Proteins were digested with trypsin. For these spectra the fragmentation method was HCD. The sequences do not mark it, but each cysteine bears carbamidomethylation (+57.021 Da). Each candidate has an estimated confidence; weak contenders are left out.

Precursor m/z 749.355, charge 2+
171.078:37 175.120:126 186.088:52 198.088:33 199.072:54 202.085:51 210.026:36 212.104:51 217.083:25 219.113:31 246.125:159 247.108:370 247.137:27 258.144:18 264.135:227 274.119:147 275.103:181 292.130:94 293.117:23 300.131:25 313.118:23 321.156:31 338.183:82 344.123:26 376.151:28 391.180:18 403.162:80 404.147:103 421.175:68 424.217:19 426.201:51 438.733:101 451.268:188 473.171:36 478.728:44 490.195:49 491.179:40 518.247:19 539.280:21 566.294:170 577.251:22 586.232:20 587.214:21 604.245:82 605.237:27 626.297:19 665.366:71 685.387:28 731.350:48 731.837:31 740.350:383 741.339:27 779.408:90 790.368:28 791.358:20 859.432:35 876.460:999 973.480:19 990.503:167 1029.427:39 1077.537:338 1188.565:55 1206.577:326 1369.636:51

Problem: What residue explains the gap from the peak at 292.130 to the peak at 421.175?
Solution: The interval measures 129.045 and matches glutamate (E), residue mass 129.043.

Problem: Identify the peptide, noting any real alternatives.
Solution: QYESNPNVDIYR, 0.99

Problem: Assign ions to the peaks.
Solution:
175.120 y1
338.183 y2
451.268 y3
566.294 y4
665.366 y5
779.408 y6
876.460 y7
438.733 y7²⁺
990.503 y8
1077.537 y9
1206.577 y10
1369.636 y11
292.130 b2
421.175 b3
321.156 y2-NH3
859.432 y7-NH3
973.480 y8-NH3
1188.565 y10-H2O
274.119 b2-H2O
275.103 b2-NH3
403.162 b3-H2O
404.147 b3-NH3
490.195 b4-H2O
491.179 b4-NH3
1029.427 b9-H2O
264.135 a2
740.350 precursor-H2O²⁺
199.072 internal ES-H2O
202.085 internal SN
212.104 internal NP
217.083 internal ES
293.117 internal YE
426.201 internal PNVD
539.280 internal PNVDI

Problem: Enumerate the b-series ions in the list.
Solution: b2 and b3.

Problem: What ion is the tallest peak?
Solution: Ion: y7. m/z: 876.460. Corresponds to the last 7 residues (PNVDIYR), charge 1+.

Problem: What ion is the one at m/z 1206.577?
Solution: m/z 1206.577 is assigned as y10, that is, the last 10 residues (ESNPNVDIYR), charge 1+.